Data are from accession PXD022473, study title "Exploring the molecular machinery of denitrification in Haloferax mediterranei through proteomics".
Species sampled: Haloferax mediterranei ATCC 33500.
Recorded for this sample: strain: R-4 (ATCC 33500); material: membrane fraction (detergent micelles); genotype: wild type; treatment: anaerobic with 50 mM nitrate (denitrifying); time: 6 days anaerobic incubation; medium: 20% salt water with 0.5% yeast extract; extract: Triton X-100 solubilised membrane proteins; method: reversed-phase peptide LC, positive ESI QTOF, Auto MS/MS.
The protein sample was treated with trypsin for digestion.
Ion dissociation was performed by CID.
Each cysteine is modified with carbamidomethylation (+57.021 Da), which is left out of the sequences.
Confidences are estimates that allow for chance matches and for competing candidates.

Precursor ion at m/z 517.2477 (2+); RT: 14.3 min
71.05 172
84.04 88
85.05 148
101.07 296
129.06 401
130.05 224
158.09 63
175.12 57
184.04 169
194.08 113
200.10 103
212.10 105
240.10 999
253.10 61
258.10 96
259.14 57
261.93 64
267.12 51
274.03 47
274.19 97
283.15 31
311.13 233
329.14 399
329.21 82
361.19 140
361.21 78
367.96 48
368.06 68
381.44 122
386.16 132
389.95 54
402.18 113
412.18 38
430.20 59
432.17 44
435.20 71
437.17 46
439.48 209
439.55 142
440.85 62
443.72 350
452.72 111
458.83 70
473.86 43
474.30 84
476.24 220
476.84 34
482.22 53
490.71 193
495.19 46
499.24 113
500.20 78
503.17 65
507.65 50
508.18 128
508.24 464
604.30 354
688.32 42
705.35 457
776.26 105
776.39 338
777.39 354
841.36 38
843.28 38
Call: [+42.0106]-SQATQDSVR
Posterior probability: 0.99
Calculated monoisotopic mass: 1032.4836 Da | Error: -2.7 ppm | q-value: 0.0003 | Protein match: A-type ATP synthase subunit A (atpA, I3R1D1) | Taxon: Haloferax mediterranei | Measured neutral mass: 1032.481 Da | Residues whose order the peaks leave open: none
Labelled peaks:
175.12,y1
274.19,y2
361.21,y3
476.24,y4
604.30,y5
705.35,y6
776.39,y7
452.72,y8^2
130.05,b1
329.14,b3
158.09,y1-17
688.32,y6-17
443.72,y8-18^2
240.10,b2-18
311.13,b3-18
412.18,b4-18
841.36,b8-18
508.24,precursor-18^2
84.04,imm Q-17
101.07,imm Q